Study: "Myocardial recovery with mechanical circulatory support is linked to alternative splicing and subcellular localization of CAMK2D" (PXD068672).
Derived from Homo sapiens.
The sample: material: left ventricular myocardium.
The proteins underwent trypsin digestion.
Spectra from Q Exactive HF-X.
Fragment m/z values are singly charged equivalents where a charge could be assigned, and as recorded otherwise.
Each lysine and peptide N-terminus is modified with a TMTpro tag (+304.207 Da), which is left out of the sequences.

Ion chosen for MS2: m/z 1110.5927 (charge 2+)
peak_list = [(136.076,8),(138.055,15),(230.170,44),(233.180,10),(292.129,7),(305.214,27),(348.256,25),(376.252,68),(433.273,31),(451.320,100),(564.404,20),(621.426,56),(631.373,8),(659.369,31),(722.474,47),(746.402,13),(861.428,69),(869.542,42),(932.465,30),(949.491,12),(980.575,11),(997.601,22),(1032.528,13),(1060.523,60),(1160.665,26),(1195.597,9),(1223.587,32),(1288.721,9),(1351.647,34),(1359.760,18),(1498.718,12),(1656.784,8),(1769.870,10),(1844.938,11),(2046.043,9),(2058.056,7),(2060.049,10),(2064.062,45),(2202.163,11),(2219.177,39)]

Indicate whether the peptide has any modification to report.
No, there is none to report.

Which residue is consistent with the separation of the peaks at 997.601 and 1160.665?
The observed gap, 163.064, agrees with the residue mass of tyrosine (Y), 163.063.

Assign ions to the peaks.
451.320 (y1), 564.404 (y2), 621.426 (y3), 722.474 (y4), 869.542 (y5), 997.601 (y6), 1160.665 (y7), 1288.721 (y8), 1359.760 (y9), 1844.938 (y14), 376.252 (b1), 433.273 (b2), 659.369 (b4), 746.402 (b5), 861.428 (b6), 932.465 (b7), 1060.523 (b8), 1223.587 (b9), 1351.647 (b10), 1498.718 (b11), 1656.784 (b13), 1769.870 (b14), 980.575 (y6-NH3), 348.256 (a1), 631.373 (a4), 1032.528 (a8), 1195.597 (a9), 292.129 (int(QY)), 136.076 (imm. Y), 305.214 (intact tag)

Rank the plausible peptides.
AGPESDAQYQFTGIK (99%)